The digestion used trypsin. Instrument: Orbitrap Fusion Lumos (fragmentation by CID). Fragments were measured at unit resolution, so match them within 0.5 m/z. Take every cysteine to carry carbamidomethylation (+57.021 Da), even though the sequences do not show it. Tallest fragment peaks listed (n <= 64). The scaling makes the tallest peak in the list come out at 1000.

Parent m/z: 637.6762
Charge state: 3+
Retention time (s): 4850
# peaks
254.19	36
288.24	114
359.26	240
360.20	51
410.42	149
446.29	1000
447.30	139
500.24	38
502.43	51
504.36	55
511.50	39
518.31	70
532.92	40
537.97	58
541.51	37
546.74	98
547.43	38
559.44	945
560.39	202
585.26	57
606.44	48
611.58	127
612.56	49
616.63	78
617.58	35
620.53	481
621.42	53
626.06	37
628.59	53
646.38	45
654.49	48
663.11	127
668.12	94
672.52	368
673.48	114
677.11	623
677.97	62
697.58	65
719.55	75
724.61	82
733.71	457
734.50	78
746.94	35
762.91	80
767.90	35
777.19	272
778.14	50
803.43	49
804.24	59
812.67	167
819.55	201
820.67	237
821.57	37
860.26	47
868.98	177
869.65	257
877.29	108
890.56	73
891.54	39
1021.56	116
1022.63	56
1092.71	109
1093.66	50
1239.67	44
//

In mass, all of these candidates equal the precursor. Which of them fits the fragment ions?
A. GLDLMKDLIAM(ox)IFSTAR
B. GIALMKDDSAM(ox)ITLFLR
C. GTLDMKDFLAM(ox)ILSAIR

GTLDMKDFLAM(ox)ILSAIR, option C. How many b and y ions does each candidate match? 2 for A, 4 for B and 26 for C.

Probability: 0.99
Fragment matches: b3-H2O 254.19; y2 288.24; y3 359.26; y3 iso1 360.20; y7++ 410.42; y4 446.29; y4 iso1 447.30; b5-H2O 500.24; b9++ 511.50; b5 518.31; b10++ 546.74; y5 559.44; y5 iso1 560.39; b11-H2O++ 611.58; b11++ 620.53; b6 646.38; y6-H2O 654.49; b12-H2O++ 668.12; y6 672.52; y6 iso1 673.48; b12++ 677.11; y12++ 697.58; b13-H2O++ 724.61; b13++ 733.71; y13++ 762.91; b14-H2O++ 767.90; b14++ 777.19; b15-H2O++ 803.43; b15++ 812.67; y7 819.55; y14++ 820.67; b16++ 868.98; y15++ 877.29; y8 890.56; y8 iso1 891.54; b9 1021.56; b9 iso1 1022.63; b10 1092.71; b10 iso1 1093.66; b11 1239.67